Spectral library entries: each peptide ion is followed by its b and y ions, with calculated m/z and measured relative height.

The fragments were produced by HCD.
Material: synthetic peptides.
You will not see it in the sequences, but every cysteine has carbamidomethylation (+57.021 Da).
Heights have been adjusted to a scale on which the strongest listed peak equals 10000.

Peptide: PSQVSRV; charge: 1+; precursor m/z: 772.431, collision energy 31
185.092 / 600 "b2"
274.187 / 1000 "y2"
313.151 / 10000 "b3"
361.219 / 1600 "y3"
412.219 / 6401 "b4"
460.288 / 900 "y4"
499.251 / 1500 "b5"
588.346 / 700 "y5"
655.352 / 8101 "b6"
675.378 / 800 "y6"

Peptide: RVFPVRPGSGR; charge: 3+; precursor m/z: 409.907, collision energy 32
175.119 / 1700 "y1"
232.140 / 100 "y2"
237.127 / 1700 "y5^2"
250.653 / 200 "b4^2"
256.177 / 600 "b2"
300.187 / 100 "b5^2"
315.178 / 200 "y6^2"
319.172 / 400 "y3"
376.194 / 1700 "y4"
378.237 / 2100 "b6^2"
403.245 / 6299 "b3"
413.238 / 2000 "y8^2"
473.247 / 10000 "y5"
486.772 / 3701 "y9^2"
498.791 / 400 "b9^2"
500.298 / 400 "b4"
527.301 / 1200 "b10^2"
536.307 / 5698 "y10^2"
599.366 / 1600 "b5"
825.469 / 200 "y8"

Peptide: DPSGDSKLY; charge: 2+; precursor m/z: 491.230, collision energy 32
182.081 / 10000 "y1"
213.087 / 2900 "b2"
295.165 / 1300 "y2"
300.119 / 1400 "b3"
357.140 / 300 "b4"
423.260 / 700 "y3"
433.716 / 2800 "y8^2"
472.167 / 600 "b5"
510.292 / 1899 "y4"
559.199 / 500 "b6"
625.319 / 900 "y5"
682.341 / 1801 "y6"
687.294 / 1100 "b7"
769.373 / 3501 "y7"
866.425 / 400 "y8"

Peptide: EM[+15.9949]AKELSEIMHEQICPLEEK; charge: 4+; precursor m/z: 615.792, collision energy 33
147.113 / 1000 "y1"
276.155 / 1200 "y2"
277.085 / 100 "b2"
308.171 / 700 "y5^2"
388.186 / 400 "y6^2"
405.198 / 900 "y3"
518.282 / 800 "y4"
605.260 / 200 "b5"
615.335 / 10000 "y5"
641.808 / 700 "y10^2"
707.329 / 500 "y11^2"
722.826 / 900 "b12^2"
763.871 / 900 "y12^2"
775.365 / 1200 "y6"
777.706 / 100 "y19^3"
786.855 / 1100 "b13^2"
828.392 / 300 "y13^2"
843.397 / 200 "b14^2"
871.908 / 700 "y14^2"
888.450 / 500 "y7"
992.971 / 100 "y16^2"
1016.508 / 400 "y8"
1145.551 / 400 "y9"

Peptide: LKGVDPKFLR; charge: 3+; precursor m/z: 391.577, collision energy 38
175.119 / 5400 "y1"
242.186 / 1000 "b2"
282.187 / 700 "y4^2"
288.203 / 1600 "y2"
299.208 / 400 "b3"
330.713 / 4800 "y5^2"
388.227 / 200 "y6^2"
435.271 / 10000 "y3"
466.272 / 200 "y8^2"
513.303 / 400 "b5"
530.319 / 100 "y9^2"
563.366 / 7100 "y4"
660.419 / 3501 "y5"
775.446 / 300 "y6"
931.536 / 300 "y8"

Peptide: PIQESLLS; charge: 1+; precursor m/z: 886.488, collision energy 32
211.144 / 3301 "b2"
219.134 / 300 "y2"
339.203 / 10000 "b3"
468.245 / 6299 "b4"
555.277 / 5801 "b5"
668.361 / 2400 "b6"
676.351 / 200 "y6"
781.445 / 800 "b7"

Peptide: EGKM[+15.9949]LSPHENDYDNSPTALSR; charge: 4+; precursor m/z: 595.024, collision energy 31
175.119 / 800 "y1"
262.151 / 1100 "y2"
315.166 / 300 "b3"
322.690 / 5698 "y6^2"
366.206 / 300 "y7^2"
375.235 / 2400 "y3"
380.189 / 300 "b7^2"
446.272 / 4199 "y4"
448.718 / 200 "b8^2"
462.202 / 100 "b4"
547.320 / 5200 "y5"
570.261 / 400 "b10^2"
575.286 / 400 "b5"
578.574 / 200 "b15^3"
627.775 / 2300 "b11^2"
644.373 / 10000 "y6"
662.318 / 500 "b6"
709.306 / 600 "b12^2"
731.405 / 700 "y7"
766.820 / 2300 "b13^2"
823.841 / 1300 "b14^2"
845.448 / 300 "y8"
867.357 / 400 "b15^2"
896.429 / 100 "b8"

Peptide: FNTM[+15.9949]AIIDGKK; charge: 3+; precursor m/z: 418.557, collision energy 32
147.113 / 2000 "y1"
166.618 / 500 "y3^2"
224.132 / 200 "y4^2"
262.119 / 1500 "b2"
275.208 / 1000 "y2"
280.674 / 700 "y5^2"
332.229 / 6602 "y3"
337.216 / 100 "y6^2"
363.166 / 1000 "b3"
446.252 / 300 "y8^2"
447.256 / 8599 "y4"
496.776 / 600 "y9^2"
510.202 / 2000 "b4"
553.797 / 100 "y10^2"
560.340 / 10000 "y5"
581.239 / 2000 "b5"
673.424 / 1801 "y6"
694.323 / 200 "b6"
744.461 / 3101 "y7"
891.497 / 400 "y8"

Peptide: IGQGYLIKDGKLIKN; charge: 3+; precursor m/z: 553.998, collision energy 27
133.061 / 900 "y1"
171.113 / 1300 "b2"
261.156 / 800 "y2"
299.171 / 700 "b3"
336.724 / 900 "y6^2"
356.193 / 100 "b4"
374.240 / 200 "y3"
394.237 / 100 "y7^2"
458.285 / 400 "y8^2"
487.324 / 200 "y4"
514.827 / 300 "y9^2"
519.256 / 200 "b5"
571.369 / 500 "y10^2"
587.335 / 200 "b11^2"
632.340 / 200 "b6"
643.877 / 300 "b12^2"
652.900 / 500 "y11^2"
672.440 / 200 "y6"
681.411 / 3000 "y12^2"
700.419 / 300 "b13^2"
745.440 / 2100 "y13^2"
764.466 / 500 "b14^2"
773.951 / 10000 "y14^2"
787.467 / 300 "y7"
915.562 / 300 "y8"
988.546 / 200 "b9"
1028.646 / 100 "y9"
1286.747 / 200 "b12"